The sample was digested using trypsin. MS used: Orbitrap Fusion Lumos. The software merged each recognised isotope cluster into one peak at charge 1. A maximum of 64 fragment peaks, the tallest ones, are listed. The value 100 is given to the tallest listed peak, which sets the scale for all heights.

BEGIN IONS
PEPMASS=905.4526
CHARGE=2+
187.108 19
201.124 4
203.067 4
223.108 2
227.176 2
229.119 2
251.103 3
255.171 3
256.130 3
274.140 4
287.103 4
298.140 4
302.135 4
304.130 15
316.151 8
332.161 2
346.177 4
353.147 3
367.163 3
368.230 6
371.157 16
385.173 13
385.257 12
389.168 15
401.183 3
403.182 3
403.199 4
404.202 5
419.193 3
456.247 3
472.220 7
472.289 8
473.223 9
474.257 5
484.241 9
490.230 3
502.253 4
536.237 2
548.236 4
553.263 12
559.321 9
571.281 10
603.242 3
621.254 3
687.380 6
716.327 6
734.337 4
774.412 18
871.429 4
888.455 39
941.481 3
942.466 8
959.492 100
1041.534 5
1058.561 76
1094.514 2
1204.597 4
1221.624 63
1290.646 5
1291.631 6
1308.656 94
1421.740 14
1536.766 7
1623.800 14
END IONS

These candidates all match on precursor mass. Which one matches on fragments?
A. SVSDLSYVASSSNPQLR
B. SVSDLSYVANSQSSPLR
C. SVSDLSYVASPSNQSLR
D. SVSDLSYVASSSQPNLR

Answer: B
Series b and y, matched ions: 12 for A, 17 for B, 12 for C and 12 for D.

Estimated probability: 0.99
Fragment annotation: {"y3": 385.26, "y4": 472.29, "y5": 559.32, "y6": 687.38, "y7": 774.41, "y8": 888.46, "y9": 959.49, "y10": 1058.56, "y11": 1221.62, "y12": 1308.66, "y13": 1421.74, "y14": 1536.77, "y15": 1623.80, "b2": 187.11, "b3": 274.14, "b4": 389.17, "b5": 502.25, "y3-NH3": 368.23, "y8-NH3": 871.43, "y9-H2O": 941.48, "y9-NH3": 942.47, "y10-NH3": 1041.53, "y11-NH3": 1204.60, "y12-H2O": 1290.65, "y12-NH3": 1291.63, "b3-H2O": 256.13, "b4-H2O": 371.16, "b5-H2O": 484.24, "b7-H2O": 734.34, "a5": 474.26, "internal-LS": 201.12, "internal-SD": 203.07, "internal-SY-CO": 223.11, "internal-DL": 229.12, "internal-SY": 251.10, "internal-SDL-H2O": 298.14, "internal-VSD": 302.14, "internal-SDL": 316.15, "internal-SDLS": 403.18}